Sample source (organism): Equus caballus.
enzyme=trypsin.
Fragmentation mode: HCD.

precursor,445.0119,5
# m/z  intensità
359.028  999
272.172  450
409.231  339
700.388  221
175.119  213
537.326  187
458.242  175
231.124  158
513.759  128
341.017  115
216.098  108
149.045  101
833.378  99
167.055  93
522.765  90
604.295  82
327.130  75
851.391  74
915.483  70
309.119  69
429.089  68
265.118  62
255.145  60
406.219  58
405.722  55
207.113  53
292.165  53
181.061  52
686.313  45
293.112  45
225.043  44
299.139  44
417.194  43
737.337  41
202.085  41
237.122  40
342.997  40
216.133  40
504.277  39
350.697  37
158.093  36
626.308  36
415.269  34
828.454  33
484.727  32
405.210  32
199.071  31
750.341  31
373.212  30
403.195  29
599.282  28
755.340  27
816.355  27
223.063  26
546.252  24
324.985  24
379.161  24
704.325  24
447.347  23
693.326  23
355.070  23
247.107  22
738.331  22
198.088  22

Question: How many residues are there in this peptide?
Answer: The peptide is 18 residues long.

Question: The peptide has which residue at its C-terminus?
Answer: R, arginine.

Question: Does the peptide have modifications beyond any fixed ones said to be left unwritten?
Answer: No, nothing to report.

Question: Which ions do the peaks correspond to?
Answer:
- 272.172: y2
- 409.231: y3
- 700.388: y5
- 175.119: y1
- 537.326: y4
- 458.242: y7++
- 513.759: y8-H2O++
- 216.098: SQ internal
- 833.378: b8-H2O
- 522.765: y8++
- 604.295: y9++
- 851.391: b8
- 915.483: y7
- 265.118: TY internal
- 255.145: y2-NH3
- 406.219: y6-NH3++
- 207.113: a2
- 292.165: YK internal
- 293.112: YE internal
- 417.194: b8-H2O++
- 237.122: TY-CO internal
- 216.133: SK internal
- 350.697: y5++
- 158.093: y1-NH3
- 828.454: y6
- 750.341: b7
- 403.195: y9+++
- 379.161: SQY internal
- 693.326: b6
- 247.107: TY-H2O internal
- 198.088: SQ-H2O internal

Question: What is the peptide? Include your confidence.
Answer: FSKSNEGTYYESQYKHPR (prob. 0.99)

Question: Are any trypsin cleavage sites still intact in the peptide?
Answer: The enzyme failed to cut after K3 and K15, giving a count of 2.